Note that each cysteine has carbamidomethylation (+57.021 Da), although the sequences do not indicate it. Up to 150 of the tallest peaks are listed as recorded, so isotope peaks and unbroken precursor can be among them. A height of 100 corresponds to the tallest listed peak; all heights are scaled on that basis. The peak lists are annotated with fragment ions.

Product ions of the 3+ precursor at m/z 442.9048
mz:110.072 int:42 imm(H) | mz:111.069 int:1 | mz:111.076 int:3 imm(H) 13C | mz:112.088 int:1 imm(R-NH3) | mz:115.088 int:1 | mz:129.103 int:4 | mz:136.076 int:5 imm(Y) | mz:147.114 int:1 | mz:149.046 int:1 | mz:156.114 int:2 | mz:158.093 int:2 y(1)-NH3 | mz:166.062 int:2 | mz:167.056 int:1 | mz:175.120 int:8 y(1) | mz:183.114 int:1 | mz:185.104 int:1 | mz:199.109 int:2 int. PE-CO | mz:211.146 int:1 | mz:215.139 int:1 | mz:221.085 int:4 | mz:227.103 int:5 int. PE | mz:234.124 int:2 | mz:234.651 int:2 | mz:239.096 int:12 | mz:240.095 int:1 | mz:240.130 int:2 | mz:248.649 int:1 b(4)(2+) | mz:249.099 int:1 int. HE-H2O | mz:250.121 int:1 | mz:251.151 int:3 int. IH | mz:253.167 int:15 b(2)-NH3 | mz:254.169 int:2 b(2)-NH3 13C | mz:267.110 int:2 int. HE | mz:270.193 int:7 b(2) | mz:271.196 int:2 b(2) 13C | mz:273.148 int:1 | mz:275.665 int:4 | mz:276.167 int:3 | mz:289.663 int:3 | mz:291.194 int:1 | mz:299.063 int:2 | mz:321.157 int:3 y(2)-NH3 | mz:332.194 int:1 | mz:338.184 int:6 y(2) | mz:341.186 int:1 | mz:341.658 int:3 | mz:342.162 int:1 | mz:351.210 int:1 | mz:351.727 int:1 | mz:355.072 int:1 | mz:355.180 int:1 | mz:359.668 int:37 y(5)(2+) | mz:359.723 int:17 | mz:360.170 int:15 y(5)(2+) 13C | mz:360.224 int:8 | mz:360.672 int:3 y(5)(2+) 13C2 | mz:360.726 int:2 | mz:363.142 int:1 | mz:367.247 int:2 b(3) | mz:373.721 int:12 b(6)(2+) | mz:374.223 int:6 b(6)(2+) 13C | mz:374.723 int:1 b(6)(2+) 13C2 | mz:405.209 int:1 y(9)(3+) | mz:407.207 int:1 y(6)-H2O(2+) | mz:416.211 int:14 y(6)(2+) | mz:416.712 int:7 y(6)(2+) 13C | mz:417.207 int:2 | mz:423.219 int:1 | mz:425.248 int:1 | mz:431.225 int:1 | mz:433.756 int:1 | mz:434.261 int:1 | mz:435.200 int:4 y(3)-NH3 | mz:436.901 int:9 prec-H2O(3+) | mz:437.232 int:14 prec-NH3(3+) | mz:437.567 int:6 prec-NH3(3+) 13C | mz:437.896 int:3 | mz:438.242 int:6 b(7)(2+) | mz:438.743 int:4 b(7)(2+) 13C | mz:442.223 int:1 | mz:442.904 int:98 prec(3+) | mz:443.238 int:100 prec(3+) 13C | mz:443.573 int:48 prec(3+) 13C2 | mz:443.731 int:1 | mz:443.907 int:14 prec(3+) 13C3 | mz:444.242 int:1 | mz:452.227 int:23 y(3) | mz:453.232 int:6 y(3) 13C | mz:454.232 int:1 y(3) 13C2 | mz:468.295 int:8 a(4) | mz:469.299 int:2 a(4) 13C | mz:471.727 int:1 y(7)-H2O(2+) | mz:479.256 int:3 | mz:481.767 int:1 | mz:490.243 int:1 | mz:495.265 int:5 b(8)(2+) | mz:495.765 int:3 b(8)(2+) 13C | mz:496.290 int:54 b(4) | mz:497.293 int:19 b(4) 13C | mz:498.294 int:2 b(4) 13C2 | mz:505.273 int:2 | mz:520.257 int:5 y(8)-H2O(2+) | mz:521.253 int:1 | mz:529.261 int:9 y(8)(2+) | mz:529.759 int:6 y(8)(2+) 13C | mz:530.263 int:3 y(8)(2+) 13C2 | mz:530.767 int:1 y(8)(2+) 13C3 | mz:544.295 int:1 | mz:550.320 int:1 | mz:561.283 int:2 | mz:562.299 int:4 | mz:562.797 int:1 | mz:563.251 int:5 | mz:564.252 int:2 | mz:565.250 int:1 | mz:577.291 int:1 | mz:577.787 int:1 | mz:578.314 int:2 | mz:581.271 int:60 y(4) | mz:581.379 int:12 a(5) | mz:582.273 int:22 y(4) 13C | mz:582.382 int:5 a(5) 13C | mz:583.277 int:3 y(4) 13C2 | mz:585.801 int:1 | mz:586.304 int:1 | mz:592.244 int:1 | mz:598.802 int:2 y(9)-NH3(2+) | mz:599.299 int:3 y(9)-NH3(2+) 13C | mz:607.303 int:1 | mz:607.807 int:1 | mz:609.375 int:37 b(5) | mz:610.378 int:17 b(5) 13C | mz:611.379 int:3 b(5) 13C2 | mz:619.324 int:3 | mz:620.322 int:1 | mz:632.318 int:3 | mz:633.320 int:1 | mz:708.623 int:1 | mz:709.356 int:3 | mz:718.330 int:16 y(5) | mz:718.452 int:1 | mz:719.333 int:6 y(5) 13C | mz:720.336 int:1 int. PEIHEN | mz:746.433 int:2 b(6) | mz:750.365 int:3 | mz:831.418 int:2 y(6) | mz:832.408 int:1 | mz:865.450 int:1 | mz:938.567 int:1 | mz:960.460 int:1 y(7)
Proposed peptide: IRPEIHENYR 99%
Modified residues: none
Precursor mass error: +6.4 ppm
Explained intensity: 85%
Cleavages seen: 9 of 9
Measured neutral mass: 1325.693 Da
Order taken from the database: none

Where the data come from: In terms of species, the sample is from Homo sapiens. Spectra were acquired by HCD fragmentation.